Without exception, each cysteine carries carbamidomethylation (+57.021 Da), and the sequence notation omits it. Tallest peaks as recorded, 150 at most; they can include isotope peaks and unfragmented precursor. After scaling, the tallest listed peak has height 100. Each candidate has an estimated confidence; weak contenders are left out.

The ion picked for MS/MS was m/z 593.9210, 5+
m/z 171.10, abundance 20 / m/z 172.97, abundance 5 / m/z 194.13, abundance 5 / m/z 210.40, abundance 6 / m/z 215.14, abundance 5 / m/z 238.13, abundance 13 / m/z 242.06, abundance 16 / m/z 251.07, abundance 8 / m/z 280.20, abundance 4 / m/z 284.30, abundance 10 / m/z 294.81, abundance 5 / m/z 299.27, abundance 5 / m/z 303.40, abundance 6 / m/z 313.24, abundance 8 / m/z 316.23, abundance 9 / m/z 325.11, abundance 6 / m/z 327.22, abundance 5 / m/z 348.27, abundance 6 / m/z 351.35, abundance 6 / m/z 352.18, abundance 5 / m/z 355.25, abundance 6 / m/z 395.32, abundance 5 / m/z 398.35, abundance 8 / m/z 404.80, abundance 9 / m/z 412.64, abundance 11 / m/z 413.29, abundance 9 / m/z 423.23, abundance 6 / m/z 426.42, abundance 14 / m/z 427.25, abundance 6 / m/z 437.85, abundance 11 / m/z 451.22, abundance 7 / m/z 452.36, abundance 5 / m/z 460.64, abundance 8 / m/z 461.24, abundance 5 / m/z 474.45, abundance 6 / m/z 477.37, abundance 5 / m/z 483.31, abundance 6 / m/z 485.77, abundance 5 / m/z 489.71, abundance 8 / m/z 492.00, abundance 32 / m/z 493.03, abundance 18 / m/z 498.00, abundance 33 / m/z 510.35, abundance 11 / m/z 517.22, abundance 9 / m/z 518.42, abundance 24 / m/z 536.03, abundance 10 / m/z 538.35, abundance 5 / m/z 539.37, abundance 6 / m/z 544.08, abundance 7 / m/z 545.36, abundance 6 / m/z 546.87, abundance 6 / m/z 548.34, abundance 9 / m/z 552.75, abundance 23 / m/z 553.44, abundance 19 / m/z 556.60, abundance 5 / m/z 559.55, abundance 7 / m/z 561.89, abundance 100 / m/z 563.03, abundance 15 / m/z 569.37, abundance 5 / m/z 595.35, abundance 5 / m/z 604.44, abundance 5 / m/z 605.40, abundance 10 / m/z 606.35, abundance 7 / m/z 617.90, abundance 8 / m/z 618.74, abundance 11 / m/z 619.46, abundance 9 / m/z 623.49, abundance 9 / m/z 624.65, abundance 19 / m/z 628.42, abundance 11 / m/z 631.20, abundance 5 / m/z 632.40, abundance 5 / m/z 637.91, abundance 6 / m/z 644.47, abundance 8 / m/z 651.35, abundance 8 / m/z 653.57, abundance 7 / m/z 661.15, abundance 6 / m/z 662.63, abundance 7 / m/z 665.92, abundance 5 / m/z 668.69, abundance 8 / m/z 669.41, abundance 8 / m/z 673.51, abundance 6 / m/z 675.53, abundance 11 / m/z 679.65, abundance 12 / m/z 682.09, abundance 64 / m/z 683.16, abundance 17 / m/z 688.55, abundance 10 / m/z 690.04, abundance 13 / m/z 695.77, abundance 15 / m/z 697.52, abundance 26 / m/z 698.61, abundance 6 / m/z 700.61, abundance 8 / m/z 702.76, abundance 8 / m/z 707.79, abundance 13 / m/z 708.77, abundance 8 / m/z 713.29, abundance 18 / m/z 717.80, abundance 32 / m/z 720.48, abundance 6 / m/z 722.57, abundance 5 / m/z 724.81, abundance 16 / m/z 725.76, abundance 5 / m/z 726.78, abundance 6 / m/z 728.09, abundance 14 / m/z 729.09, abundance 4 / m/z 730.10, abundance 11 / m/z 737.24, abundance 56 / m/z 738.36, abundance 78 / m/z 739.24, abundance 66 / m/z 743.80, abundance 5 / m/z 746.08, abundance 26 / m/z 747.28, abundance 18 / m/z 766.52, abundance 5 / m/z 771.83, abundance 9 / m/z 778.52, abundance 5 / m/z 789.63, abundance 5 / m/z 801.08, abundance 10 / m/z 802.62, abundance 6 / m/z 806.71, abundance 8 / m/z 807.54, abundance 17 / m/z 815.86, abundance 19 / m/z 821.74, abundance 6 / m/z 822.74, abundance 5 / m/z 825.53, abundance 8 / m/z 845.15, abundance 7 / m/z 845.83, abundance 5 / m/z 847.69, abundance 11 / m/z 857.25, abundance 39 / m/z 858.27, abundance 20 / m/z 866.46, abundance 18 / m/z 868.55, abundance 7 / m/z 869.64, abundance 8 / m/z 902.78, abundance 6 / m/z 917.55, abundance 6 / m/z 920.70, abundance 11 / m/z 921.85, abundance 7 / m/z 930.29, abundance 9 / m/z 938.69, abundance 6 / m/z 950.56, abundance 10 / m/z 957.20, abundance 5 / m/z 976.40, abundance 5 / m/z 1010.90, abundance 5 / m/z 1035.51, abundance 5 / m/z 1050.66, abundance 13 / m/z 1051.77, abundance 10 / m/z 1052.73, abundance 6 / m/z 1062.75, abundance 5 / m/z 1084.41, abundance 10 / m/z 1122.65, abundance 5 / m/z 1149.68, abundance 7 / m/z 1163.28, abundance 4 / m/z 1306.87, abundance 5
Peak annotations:
284.30,y2
355.25,y3
492.00,y4
605.40,y5
1035.51,y9
518.42,y9++
1122.65,y10
561.89,y10++
697.52,y13++
746.08,y14++
498.00,y14+++
917.55,y17++
847.69,y24+++
171.10,b2
242.06,b3
313.24,b4
426.42,b5
825.53,b9
413.29,b9++
510.35,b11++
624.65,b13++
682.09,b14++
738.36,b15++
815.86,b17++
866.46,b18++
807.54,y7 or b9-H2O
Peptide call: VAAALTKAVGHLDDLPGTLSDLSDLHAHK [firm, 99%]
Chemical formula: C130H213N37O42
Calculated monoisotopic mass: 2964.5669 Da
Matched intensity: 34%
Bond coverage: 19 of 28
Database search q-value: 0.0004
Neutral mass: 2964.569 Da

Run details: The origin of the sample is Ovis aries. Sample details: strain: Ile-de-France; material: granulosa cells from preovulatory follicles; fraction: gel band 4. Protease: trypsin. Acquisition instrument: LTQ Orbitrap Velos. Fragment masses are of low resolution, good to about 0.5 m/z.